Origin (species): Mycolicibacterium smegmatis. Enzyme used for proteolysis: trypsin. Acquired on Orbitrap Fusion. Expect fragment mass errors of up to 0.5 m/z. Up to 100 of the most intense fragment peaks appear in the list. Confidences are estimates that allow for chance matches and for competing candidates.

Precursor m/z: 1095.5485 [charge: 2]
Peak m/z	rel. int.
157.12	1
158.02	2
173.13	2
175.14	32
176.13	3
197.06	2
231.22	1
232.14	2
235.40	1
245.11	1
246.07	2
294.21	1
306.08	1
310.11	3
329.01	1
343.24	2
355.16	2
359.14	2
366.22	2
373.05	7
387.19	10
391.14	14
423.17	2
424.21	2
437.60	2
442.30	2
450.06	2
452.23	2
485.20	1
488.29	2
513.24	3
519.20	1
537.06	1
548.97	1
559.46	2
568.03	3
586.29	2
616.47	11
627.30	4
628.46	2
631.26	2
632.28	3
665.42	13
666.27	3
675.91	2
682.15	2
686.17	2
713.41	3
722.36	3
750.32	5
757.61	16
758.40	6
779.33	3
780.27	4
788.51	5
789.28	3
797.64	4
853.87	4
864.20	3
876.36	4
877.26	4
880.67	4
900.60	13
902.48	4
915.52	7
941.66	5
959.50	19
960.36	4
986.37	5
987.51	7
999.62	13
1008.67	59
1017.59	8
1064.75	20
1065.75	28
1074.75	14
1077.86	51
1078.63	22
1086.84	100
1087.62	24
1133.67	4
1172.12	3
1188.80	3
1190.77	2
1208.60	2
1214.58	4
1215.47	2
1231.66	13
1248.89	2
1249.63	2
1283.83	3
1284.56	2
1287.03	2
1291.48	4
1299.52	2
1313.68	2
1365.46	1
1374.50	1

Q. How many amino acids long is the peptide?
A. Residues: 19.

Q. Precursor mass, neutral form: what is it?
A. 2189.082 Da, obtained as 2 × (m/z − 1.00728).

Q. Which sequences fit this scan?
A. RTEPHERPLDGTPVVDTDR, probability 0.99

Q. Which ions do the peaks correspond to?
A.
175.14	y_1
359.14	a_3
387.19	b_3
391.14	y_3
616.47	b_10²⁺
722.36	a_6
750.32	b_6
900.60	b_16²⁺
902.48	y_8
959.50	y_9
960.36	y_9 13C
999.62	b_18-H2O²⁺
1008.67	b_18²⁺ or y_18-H2O²⁺
1017.59	y_18²⁺
1086.84	prec-H2O²⁺
1214.58	b_10-NH3
1215.47	b_10-NH3 13C
1231.66	b_10

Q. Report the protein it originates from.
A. Octanoyltransferase (lipB, A0R074), residues 57 to 75.

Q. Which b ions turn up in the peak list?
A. b3, b6, b10 and b16.